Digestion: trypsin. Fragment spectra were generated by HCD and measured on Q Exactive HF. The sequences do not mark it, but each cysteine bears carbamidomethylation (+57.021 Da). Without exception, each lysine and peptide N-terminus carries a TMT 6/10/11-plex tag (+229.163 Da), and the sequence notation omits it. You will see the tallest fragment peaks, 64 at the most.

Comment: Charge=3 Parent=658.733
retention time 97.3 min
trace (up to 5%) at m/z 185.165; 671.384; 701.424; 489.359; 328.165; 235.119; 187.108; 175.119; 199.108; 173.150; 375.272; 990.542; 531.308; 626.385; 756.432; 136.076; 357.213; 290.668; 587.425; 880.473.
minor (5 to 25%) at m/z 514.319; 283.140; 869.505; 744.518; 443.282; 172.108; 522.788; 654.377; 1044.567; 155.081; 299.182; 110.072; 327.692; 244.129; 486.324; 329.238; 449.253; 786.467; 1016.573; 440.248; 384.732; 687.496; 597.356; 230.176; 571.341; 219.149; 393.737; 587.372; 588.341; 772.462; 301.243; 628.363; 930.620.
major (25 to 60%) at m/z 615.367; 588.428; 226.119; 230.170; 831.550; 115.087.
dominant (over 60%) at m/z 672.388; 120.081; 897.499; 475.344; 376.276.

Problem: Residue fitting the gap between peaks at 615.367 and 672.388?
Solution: The step is 57.021; glycine (G) has residue mass 57.021 and matches it.

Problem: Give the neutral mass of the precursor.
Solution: With 1.00728 as the proton mass, (m/z − 1.00728) × 3 = 1973.177 Da.

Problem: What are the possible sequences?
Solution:
  VNATGPQFVSGVIVK (99%)

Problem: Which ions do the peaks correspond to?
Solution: immonium F = 120.08, int(GP) = 155.08, int(VS) = 187.11, int(PQ) = 226.12, whole tag = 230.17, int(VSG) = 244.13, int(GPQ) = 283.14, a1 = 301.24, b1 = 329.24, int(SGVI) = 357.21, y1 = 376.28, b2 = 443.28, y2 = 475.34, a3 = 486.32, b3 = 514.32, a4 = 587.37, y3 = 588.43, b4-H2O = 597.36, b4 = 615.37, b5-H2O = 654.38, b5 = 672.39, y4 = 687.50, y5 = 744.52, y6 = 831.55, a7 = 869.51, b7-NH3 = 880.47, b7 = 897.50, y7 = 930.62, a8 = 1016.57, b8 = 1044.57

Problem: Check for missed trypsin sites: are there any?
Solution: No missed cleavages.

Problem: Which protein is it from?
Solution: La-related protein 7 (LARP7, Q4G0J3), residues 444 to 458.

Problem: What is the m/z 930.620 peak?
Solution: m/z 930.620 is assigned as y7, that is, the last 7 residues (VSGVIVK), charge 1+.